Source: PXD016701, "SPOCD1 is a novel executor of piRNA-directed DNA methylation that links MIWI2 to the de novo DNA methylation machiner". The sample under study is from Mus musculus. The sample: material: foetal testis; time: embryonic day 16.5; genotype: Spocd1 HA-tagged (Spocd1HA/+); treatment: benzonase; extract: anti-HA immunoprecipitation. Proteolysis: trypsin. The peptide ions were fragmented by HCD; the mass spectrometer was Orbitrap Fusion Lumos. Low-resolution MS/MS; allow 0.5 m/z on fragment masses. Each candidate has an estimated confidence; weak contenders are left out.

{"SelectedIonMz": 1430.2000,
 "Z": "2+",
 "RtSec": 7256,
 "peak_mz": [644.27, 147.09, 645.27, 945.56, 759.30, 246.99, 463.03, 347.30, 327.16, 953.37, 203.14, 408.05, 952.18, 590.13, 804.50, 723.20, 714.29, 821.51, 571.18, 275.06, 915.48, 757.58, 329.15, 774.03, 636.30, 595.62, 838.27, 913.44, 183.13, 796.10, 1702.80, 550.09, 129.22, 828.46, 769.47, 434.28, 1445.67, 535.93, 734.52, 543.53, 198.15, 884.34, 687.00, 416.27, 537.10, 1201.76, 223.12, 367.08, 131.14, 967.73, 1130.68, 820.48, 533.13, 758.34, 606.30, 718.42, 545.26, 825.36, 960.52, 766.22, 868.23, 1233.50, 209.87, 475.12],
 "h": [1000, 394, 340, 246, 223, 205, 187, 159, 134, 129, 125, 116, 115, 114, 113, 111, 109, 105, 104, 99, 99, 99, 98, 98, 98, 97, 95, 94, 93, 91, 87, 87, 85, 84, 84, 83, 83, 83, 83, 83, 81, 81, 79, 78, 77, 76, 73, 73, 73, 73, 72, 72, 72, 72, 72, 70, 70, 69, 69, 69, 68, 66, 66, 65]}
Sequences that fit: {"FVVEDYDTTSPNDFVGQSTLPLSSLK": 0.90}
Molecular formula: C128H195N29O45
Theoretical neutral mass: 2858.3862 Da
Mass error: -0.3 ppm
Bond coverage: 12 of 25
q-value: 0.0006
From protein: 1-phosphatidylinositol 4,5-bisphosphate phosphodiesterase delta-3 (Plcd3, Q8K2J0)
Residues: 730-755
Observed mass: 2858.385 Da
Order not shown by the fragments: F1-V2, V3-E4, Y6-D7, T8-S10, P11-V15, G16-Q17, S18-T19, P21-L22, S24-L25
Peak annotations: 129.22 y1-H2O; 147.09 y1; 246.99 b2; 329.15 y3-H2O or b3-NH3; 347.30 y3; 416.27 y4-H2O; 434.28 y4; 475.12 b4; 590.13 b5; 644.27 y6; 645.27 y6 13C; 757.58 y7; 868.23 b7; 945.56 y9; 1130.68 y11; 1702.80 y16